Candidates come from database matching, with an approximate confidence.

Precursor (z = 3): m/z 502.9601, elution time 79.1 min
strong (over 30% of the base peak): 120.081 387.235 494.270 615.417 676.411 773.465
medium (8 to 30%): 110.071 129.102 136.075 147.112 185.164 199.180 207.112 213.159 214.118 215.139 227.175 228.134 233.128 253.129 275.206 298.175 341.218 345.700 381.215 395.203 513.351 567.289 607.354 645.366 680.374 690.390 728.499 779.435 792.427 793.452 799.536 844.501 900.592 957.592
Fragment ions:
120.08,imm(F)
129.10,y_1-H2O
136.08,imm(Y)
147.11,y_1
199.18,internal LL-CO
207.11,a_2
215.14,internal TL
227.18,internal LL
387.24,y_6++
513.35,y_4
645.37,b_6-H2O
676.41,y_5
773.47,y_6
844.50,y_7
957.59,y_8
Interpretation: FSTTLLAPYIRPK [99%]
Modified residues: none
Precursor error: -1.4 ppm
Share of listed intensity explained: 51%
Cleavages seen: 6 of 12
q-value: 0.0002
Probably mixed in: HGTVVLTALGGILKK [z=3] - y_2 275.21, b_4 395.20, b_5 494.27, b_6 607.35, y_6 615.42, y_7 728.50, b_8 779.44, y_8 799.54

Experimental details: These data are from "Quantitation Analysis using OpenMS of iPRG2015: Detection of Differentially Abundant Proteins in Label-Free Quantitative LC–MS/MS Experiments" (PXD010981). Sample source (organism): Saccharomyces cerevisiae. Conditions of this sample: strain: S288c (ATCC 204508); material: tryptic digest of whole cells with spiked-in protein digests; spike-in mixture: sample 1. Digestion enzyme: trypsin. Instrument = Q Exactive; fragmentation = HCD.